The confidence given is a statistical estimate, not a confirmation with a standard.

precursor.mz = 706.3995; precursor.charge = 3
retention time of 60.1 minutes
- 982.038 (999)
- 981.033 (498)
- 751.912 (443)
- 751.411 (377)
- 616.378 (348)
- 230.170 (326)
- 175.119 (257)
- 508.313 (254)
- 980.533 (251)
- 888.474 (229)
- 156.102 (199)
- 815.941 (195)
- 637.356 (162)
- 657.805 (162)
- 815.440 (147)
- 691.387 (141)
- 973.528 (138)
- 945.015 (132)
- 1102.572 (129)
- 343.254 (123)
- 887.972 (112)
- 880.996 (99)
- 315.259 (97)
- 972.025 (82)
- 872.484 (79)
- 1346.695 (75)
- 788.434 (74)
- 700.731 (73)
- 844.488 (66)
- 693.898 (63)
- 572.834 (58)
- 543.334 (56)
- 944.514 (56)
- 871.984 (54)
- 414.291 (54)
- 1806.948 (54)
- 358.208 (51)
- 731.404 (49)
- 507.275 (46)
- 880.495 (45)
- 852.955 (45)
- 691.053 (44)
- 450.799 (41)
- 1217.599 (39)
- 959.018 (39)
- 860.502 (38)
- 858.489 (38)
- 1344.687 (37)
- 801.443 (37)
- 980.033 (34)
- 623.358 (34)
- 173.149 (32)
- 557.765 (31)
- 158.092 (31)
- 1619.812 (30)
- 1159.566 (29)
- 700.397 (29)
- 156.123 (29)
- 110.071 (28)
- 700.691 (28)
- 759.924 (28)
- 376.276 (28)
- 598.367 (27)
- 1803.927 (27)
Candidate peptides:
1) [TMT6plex]-IAEK[TMT6plex]DEEIDQLK[Lactyl]R (prob. 0.75)
Precursor neutral mass: 2116.177 Da
Annotated peaks: {"y1+": 175.12, "y4+": 616.38, "y5+": 731.40, "y6+": 844.49, "y7+": 973.53, "y8+": 1102.57, "y9+": 1217.60, "y12++": 887.97, "b1+": 343.25, "b2+": 414.29, "b3+": 543.33, "b4++": 450.80, "b5++": 508.31, "b6++": 572.83, "b7++": 637.36, "b8++": 693.90, "b9++": 751.41, "b10++": 815.44, "b11++": 871.98, "y1-NH3+": 158.09, "y2-NH3+": 358.21, "y4-H2O+": 598.37, "a1+": 315.26, "p-H2O+++": 700.40, "p-NH3+++": 700.73, "cleaved tag": 230.17, "b9++ isotope": 751.91, "b10++ isotope": 815.94, "b11++ isotope": 872.48, "y12++ isotope": 888.47}

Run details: In terms of species, the sample is from Mus musculus. Sample conditions: strain: C57BL/6J; material: quadriceps muscle; extract: TiO2 phosphopeptide enrichment (acetyl-lysine flow-through); sex: female; mixed groups: young, aged, aged + Corylin, pooled reference. enzyme=trypsin. Mass spectrometer used: Orbitrap Fusion Lumos.